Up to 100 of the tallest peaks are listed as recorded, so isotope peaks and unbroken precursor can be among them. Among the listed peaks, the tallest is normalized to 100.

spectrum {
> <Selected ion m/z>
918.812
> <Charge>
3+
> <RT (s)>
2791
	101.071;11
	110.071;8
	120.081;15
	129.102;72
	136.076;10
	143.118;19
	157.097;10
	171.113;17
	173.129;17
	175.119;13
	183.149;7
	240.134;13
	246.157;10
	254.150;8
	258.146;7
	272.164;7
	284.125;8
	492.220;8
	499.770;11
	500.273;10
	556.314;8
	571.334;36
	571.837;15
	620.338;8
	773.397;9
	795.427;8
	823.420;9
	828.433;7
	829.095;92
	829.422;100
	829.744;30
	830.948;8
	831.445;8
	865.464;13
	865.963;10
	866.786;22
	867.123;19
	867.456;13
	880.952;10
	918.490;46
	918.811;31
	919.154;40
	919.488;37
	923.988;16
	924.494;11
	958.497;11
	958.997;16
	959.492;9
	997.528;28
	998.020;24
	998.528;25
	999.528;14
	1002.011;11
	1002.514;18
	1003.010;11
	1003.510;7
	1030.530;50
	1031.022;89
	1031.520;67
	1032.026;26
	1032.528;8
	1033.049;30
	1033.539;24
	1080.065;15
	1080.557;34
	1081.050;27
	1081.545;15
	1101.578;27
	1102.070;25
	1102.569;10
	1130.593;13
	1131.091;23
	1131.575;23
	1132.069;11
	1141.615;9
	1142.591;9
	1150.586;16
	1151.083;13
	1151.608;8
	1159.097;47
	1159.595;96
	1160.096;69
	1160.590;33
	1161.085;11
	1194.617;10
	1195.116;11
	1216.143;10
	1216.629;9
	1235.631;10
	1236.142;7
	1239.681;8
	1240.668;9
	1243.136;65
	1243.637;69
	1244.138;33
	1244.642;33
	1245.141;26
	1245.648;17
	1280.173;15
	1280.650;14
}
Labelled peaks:
ion	m/z
imm(Q)	101.07
imm(H)	110.07
imm(F)	120.08
a2	129.10
imm(Y)	136.08
b2	157.10
y1	175.12
int PAD	284.13
int PADHA	492.22
y9++	571.33
y9++ 13C	571.84
y10-NH3++	620.34
y13++	795.43
y21+++	829.10
y21+++ 13C	829.42
y14++	830.95
y14++ 13C	831.45
y22+++	866.79
y22+++ 13C	867.12
y22+++ 13C2	867.46
p+++	918.81
y15++	923.99
y15++ 13C	924.49
y16++	997.53
y17++	1033.05
y18++	1101.58
y19-NH3++	1150.59
y19-NH3++ 13C	1151.08
y19++	1159.10
y19++ 13C	1159.60
y19++ 13C2	1160.10
y19++ 13C3	1160.59
y20++	1194.62
y20++ 13C	1195.12
y10-NH3	1239.68
y21++	1243.14
y21++ 13C	1243.64
y21++ 13C2	1244.14
y21++ 13C3	1244.64
Peptide call: GVLPADHAFWAGLYDQRGWVNILR, probability 99%
Molecular formula: C129H188N36O32 | Theoretical neutral mass: 2753.4190 Da | Cleavages seen: 12 of 23 | Protein's organism: Akkermansia muciniphila

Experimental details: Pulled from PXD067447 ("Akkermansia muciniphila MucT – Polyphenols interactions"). The biological source of the sample is Akkermansia muciniphila ATCC BAA-835. Recorded for this sample: strain: MucT (ATCC BAA-835); material: cells; medium: basal medium; treatment: vehicle control; time: 12 h. Protease used: trypsin. Recorded with HCD fragmentation (instrument: Orbitrap Exploris 480).